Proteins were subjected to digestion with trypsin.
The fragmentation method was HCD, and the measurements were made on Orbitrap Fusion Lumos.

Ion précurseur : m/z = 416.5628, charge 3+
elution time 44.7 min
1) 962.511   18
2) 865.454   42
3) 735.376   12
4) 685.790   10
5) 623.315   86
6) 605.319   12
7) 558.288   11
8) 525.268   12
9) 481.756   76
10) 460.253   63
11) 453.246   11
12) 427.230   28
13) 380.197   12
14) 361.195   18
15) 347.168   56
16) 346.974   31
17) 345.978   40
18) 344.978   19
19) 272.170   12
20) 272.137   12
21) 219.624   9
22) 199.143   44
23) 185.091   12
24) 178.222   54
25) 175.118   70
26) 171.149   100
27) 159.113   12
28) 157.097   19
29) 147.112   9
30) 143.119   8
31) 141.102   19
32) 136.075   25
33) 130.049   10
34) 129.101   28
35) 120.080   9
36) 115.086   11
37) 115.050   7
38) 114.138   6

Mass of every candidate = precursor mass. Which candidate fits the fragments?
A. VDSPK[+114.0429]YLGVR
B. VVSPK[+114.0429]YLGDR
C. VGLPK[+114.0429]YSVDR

(B)

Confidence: 99%
What each peak is: 175.118 -> y1 | 347.168 -> y3 | 460.253 -> y4 | 623.315 -> y5 | 865.454 -> y6 | 962.511 -> y7 | 481.756 -> y7++ | 525.268 -> y8++ | 199.143 -> b2 | 272.137 -> y2-H2O | 171.149 -> a2 | 157.097 -> int(SP-CO) | 185.091 -> int(SP) | 427.230 -> int(SPK[+114.0429]) | 136.075 -> imm(Y)